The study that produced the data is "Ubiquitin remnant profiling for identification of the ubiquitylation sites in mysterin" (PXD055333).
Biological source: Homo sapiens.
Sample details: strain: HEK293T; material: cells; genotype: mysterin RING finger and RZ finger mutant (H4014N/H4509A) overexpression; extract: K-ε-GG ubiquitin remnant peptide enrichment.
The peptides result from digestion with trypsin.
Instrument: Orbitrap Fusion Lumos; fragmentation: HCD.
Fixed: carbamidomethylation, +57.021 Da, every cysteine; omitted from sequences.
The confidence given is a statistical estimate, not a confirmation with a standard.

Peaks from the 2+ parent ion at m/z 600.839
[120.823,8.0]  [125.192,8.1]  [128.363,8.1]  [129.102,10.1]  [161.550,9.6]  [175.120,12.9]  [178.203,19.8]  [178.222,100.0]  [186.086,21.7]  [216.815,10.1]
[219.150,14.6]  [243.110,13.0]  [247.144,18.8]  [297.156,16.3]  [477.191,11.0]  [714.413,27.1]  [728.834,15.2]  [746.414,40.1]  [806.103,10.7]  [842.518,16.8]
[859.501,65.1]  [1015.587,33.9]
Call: GQGVLSEK[GG]LR (0.99)
Elemental formula: C50H89N17O17 | Monoisotopic mass: 1199.6622 Da | Bonds covered: 5 of 9 | From protein: Isoform 2 of Receptor expression-enhancing protein 2 (REEP2, Q9BRK0-2) | Organism: Homo sapiens | Observed mass: 1199.663 Da | Stretches of unproven order: G1-Q2, S6-L9
Explained peaks: y6 859.50; y5 746.41; y8 1015.59; b2 186.09; b3 243.11; y1 175.12